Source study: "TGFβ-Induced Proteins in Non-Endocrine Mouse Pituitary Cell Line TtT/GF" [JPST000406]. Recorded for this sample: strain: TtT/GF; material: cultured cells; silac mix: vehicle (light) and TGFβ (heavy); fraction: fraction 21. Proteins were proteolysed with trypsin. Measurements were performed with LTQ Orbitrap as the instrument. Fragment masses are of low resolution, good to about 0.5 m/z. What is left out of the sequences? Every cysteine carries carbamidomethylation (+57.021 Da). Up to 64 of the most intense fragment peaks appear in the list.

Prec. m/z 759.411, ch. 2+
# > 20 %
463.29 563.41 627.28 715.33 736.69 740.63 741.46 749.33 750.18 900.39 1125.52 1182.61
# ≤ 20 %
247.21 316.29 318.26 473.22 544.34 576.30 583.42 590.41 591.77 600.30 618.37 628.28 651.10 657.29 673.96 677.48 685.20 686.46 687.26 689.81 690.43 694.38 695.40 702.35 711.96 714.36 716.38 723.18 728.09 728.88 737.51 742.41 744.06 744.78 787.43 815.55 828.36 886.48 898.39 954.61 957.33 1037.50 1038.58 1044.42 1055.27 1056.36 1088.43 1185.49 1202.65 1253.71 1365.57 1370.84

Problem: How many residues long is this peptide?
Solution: It has 13 residues.

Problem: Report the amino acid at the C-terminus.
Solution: The residue is lysine (K).

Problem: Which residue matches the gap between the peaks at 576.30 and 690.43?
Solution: Observed difference: 114.13. Matching residue: asparagine (N). Residue mass: 114.04.

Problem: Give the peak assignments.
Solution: y2 = 316.29; y3 = 463.29; y4 = 576.30; y5 = 690.43; y7 = 900.39; y9 = 1125.52; y9(2+) = 563.41; y10 = 1182.61; y10(2+) = 591.77; y11 = 1253.71; y11(2+) = 627.28; b6 = 618.37; b7 = 715.33; b8 = 828.36; b11 = 1202.65; b12 = 1365.57; b2-H2O = 247.21; b3-H2O = 318.26; b5-NH3 = 473.22; b6-H2O = 600.30; b10-H2O = 1037.50; b11-NH3 = 1185.49; prec-H2O(2+) = 750.18

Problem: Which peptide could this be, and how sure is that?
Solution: YTAGPQPLNIFYK(+6) (confidence 0.99)

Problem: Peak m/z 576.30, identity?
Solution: Peak m/z 576.30 -> y4: the last 4 residues (IFYK), charge 1+.

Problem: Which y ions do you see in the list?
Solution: y2, y3, y4, y5, y7, y9, y10 and y11.